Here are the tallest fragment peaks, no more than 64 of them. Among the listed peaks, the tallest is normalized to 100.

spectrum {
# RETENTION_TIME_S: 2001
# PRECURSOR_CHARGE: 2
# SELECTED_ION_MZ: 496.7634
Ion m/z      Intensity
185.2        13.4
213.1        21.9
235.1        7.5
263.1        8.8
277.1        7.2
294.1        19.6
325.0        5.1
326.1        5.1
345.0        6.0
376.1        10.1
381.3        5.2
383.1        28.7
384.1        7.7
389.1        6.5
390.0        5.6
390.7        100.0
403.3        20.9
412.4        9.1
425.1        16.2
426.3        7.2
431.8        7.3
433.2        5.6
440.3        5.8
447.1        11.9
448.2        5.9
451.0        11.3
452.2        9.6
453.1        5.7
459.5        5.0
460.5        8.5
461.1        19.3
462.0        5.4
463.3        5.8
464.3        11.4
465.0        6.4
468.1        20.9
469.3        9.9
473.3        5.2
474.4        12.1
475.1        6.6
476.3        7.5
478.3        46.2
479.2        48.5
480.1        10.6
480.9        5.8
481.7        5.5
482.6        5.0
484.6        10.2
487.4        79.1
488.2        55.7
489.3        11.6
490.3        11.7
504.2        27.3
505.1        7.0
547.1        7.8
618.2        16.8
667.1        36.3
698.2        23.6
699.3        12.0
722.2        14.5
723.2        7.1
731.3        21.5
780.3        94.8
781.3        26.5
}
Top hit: LVIM[Dioxidation]GGSAGR - highly likely, 90%
Chemical formula: C40H73N13O14S
Matched intensity: 41%
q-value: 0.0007
Residues whose order the peaks leave open: G6-R10
Matched peaks:
185.2 → a2
213.1 → b2
390.7 → y8²⁺
440.3 → y9²⁺
447.1 → y5
461.1 → a4
487.4 → precursor-H2O²⁺
504.2 → y6
505.1 → y6 isotope
667.1 → y7
780.3 → y8
781.3 → y8 isotope

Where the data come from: Sample: Escherichia coli. Experimental condition: method: C18 nanoLC, Orbitrap Fusion Lumos, positive mode, DDA CID. The protein sample was treated with trypsin for digestion. The fragmentation method was CID. Fragments were measured at unit resolution, so match them within 0.5 m/z.